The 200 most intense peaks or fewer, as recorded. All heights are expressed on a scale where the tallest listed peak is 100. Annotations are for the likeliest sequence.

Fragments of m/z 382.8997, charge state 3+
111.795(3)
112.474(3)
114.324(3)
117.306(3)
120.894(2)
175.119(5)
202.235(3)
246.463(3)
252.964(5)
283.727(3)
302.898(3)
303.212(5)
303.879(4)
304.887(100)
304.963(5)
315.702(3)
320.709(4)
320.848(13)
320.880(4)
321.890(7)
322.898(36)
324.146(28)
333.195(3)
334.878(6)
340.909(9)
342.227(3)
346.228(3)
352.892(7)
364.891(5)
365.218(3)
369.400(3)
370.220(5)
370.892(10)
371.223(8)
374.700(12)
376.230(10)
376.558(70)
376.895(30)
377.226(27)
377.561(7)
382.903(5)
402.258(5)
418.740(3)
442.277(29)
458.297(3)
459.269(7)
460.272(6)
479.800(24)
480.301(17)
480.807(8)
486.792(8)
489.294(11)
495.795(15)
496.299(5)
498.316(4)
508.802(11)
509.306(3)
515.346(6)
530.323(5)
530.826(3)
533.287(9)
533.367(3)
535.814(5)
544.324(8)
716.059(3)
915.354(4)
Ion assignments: y1 +R (175.12), y3 +AR (402.26), y4 +L (515.35), y8^2+ (495.80), b3 +RVN (370.22), b4 +Y (533.29), b8^2+ (486.79), y4-17 (498.32), a3 (342.23), parent^3+ (382.90), y8^2+ 13C (496.30)
Candidate peptides: {"RVNYVLARR": "highly likely"}
PTMs: none
Elemental formula: C50H87N19O12
Share of listed intensity explained: 10%
Cleavages seen: 6 of 8
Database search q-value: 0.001
Source protein: RNA helicase aquarius (AQR, O60306)
Location: 897-905
Taxon: Homo sapiens
Measured neutral mass: 1145.677 Da
Order taken from the database: V2-N3, A7-R8

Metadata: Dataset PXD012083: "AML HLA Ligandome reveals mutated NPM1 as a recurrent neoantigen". The sample was sourced from Homo sapiens. The sample: material: peripheral blood mononuclear cells; clinical group: acute myeloid leukemia; extract: HLA-bound peptides (immunoprecipitation). Note that the peptides were measured with no protease digestion. For these spectra the fragmentation method was CID.